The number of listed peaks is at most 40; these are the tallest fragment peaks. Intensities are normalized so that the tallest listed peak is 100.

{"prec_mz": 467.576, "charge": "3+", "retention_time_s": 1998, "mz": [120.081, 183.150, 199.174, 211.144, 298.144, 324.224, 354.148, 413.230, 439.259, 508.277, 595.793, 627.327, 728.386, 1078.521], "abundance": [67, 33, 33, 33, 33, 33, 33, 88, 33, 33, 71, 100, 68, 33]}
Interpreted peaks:
413.230,y3
627.327,y5
595.793,y10++
211.144,b2
324.224,b3
439.259,b4
508.277,b5-H2O
183.150,a2
120.081,immonium F
Peptide matches: {"PLLDSFTVDHTR": "fairly confident, 90%"}
Modified residues: none | Chemical formula: C62H97N17O20 | Cleavages seen: 5 of 11 | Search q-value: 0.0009 | Observed mass: 1399.706 Da | Order not shown by the fragments: P1-L2, S5-T7, V8-D9, H10-R12

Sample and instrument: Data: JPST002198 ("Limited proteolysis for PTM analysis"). Digestion of the proteins employed trypsin. Mass spectrometer: TripleTOF 5600.